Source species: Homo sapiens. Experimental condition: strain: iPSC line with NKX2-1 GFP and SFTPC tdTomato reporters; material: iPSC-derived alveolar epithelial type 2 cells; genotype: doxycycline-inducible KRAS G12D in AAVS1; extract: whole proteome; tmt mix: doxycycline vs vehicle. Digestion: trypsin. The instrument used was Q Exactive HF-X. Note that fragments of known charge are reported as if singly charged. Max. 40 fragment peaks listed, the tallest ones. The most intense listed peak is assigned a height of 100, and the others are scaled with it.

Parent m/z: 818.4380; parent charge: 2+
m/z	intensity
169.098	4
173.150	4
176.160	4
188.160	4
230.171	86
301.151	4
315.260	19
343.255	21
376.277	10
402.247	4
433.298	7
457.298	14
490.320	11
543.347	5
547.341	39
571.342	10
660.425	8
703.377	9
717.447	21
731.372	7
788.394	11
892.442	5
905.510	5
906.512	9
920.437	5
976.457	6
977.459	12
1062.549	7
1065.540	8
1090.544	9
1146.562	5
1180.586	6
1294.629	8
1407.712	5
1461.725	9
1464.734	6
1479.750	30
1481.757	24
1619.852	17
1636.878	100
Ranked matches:
1) (+229.16)-LNNC(+57.02)GMGIGGGK(+229.16) (confidence 0.99)
Elemental formula: C62[13C]8H120N18[15N]2O20S2 | Precursor mass error: -1.5 ppm | Share of listed intensity explained: 52% | Bond coverage: 11 of 11 | Protein's organism: Homo sapiens | Order taken from the database: none
Assigned peaks: 376.277 is y1, 433.298 is y2, 490.320 is y3, 547.341 is y4, 660.425 is y5, 717.447 is y6, 905.510 is y8, 1065.540 is y9, 343.255 is b1, 457.298 is b2, 571.342 is b3, 731.372 is b4, 788.394 is b5, 976.457 is b7, 1146.562 is b9, 315.260 is a1, 543.347 is a3, 703.377 is a4, 230.171 is tag ion